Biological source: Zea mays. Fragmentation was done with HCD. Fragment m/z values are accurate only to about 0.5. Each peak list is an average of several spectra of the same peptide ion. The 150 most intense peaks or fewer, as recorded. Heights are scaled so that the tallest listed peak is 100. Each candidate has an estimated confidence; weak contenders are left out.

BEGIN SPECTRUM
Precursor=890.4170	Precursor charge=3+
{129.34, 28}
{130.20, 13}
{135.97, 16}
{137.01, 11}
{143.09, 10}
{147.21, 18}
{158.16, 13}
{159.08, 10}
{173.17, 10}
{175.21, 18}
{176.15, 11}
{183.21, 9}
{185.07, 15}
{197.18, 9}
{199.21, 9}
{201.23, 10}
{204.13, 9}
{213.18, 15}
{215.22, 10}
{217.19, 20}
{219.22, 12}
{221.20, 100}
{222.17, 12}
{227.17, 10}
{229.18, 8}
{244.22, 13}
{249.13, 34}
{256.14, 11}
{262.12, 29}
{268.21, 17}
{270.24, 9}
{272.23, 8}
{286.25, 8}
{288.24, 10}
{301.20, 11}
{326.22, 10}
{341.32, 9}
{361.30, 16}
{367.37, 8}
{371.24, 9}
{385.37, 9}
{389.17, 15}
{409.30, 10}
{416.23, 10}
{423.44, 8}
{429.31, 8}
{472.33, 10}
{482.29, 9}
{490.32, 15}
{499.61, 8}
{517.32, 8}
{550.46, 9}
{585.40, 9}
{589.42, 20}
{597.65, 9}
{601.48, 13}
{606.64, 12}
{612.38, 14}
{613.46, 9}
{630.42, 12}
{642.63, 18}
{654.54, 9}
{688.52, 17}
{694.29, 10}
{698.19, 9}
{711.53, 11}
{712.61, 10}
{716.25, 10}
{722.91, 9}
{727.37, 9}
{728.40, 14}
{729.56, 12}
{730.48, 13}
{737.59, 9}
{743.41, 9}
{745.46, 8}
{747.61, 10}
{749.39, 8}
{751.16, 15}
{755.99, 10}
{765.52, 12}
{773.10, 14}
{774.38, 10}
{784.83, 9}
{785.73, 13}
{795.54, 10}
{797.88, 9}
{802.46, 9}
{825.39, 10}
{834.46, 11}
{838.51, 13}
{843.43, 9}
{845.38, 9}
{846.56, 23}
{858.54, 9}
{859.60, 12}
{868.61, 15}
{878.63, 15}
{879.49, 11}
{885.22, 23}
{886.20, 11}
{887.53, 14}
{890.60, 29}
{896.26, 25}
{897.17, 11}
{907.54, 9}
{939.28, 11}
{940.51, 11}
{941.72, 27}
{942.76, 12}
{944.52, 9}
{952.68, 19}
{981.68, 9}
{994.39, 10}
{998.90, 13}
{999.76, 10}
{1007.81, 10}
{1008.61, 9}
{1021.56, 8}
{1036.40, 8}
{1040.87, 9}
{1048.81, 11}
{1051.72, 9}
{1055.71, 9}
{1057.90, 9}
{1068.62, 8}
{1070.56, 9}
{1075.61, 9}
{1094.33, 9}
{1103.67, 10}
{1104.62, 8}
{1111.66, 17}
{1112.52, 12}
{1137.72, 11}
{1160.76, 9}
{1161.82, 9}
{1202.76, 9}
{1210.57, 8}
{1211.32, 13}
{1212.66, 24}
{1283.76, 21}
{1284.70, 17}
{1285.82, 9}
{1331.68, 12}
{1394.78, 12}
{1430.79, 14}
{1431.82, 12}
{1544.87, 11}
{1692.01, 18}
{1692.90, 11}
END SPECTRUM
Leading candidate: TFTDGDQLVFN[+0.9840]FATGNHDVVEVDK
Confidence in the match: 0.50
Could also be: TFTDGDQ[+0.9840]LVFNFATGNHDVVEVDK - 0.45
Peaks accounted for, taking the likeliest candidate:
147.21	y1
221.20	a2
244.22	y2-H2O
249.13	b2
361.30	y3
490.32	y4
589.42	y5
642.63	y12++
688.52	y6
940.51	y8
1111.66	y10
1112.52	y10 isotope
1160.76	y21++
1211.32	y22++
1212.66	y11
1283.76	y12
1430.79	y13
1431.82	y13 isotope